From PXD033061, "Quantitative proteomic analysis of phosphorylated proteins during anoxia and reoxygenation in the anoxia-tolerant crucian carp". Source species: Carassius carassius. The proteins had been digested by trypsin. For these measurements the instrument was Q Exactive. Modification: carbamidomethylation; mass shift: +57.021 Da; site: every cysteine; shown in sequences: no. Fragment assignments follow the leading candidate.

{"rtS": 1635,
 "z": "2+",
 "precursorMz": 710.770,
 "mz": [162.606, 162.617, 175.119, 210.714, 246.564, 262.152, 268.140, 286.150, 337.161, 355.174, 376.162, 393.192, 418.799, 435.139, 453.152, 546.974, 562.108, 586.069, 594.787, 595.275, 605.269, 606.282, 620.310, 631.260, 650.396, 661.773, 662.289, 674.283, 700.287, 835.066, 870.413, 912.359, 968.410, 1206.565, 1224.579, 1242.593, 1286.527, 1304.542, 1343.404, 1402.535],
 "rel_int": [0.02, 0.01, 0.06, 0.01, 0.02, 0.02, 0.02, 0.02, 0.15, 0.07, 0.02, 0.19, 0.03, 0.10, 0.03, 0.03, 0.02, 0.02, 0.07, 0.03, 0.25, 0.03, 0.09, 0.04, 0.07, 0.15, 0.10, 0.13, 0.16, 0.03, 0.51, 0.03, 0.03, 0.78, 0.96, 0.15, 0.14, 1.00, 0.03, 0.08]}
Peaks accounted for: 175.119 y1, 262.152 y2, 268.140 b2-H2O, 286.150 b2, 355.174 b3-H3PO4, 376.162 y3-NH3, 393.192 y3, 435.139 b3-H2O, 453.152 b3, 605.269 y5, 631.260 b5-H2O, 661.773 prec-H3PO4(2+), 674.283 y6-H3PO4, 870.413 y8-H3PO4, 968.410 y8
First choice: ERS(ph)PVS(ph)PDMSR
Confidence: 0.99
Also possible: -
Calculated mass: 1419.5255 Da
Intensity explained: 29%
Backbone bonds with an ion: 6 of 10
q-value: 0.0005
Precursor neutral mass: 1419.525 Da
Order taken from the database: E1-R2, P4-S6, P7-D8